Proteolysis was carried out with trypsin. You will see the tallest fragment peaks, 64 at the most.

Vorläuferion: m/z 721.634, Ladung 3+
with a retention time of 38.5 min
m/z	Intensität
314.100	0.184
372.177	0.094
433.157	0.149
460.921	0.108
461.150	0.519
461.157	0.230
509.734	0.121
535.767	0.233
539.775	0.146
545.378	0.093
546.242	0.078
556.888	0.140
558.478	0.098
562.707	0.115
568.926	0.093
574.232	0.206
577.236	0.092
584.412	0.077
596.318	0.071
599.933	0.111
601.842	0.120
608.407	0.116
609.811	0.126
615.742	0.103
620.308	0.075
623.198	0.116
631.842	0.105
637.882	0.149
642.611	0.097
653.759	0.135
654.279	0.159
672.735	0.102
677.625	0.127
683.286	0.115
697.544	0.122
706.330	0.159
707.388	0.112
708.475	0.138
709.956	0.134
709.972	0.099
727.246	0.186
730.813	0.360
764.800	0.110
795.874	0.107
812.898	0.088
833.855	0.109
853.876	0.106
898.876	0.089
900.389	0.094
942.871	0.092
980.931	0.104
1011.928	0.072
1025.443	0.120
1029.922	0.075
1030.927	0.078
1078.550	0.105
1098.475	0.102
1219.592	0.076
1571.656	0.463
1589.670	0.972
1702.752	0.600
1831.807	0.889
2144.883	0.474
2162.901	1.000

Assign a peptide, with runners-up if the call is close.
DSEELEY[Phospho]FNHISIEDSR
Conf.: 99%

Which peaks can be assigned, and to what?
314.100 b3-H2O; 372.177 int EEL; 433.157 a4; 461.150 b4; 535.767 y9++; 546.242 a5; 574.232 b5; 654.279 y15+++; 672.735 b10++; 706.330 y6; 730.813 y11++; 942.871 b15-NH3++; 980.931 y15++; 1571.656 y12-H2O; 1589.670 y12; 1702.752 y13; 1831.807 y14; 2162.901 precursor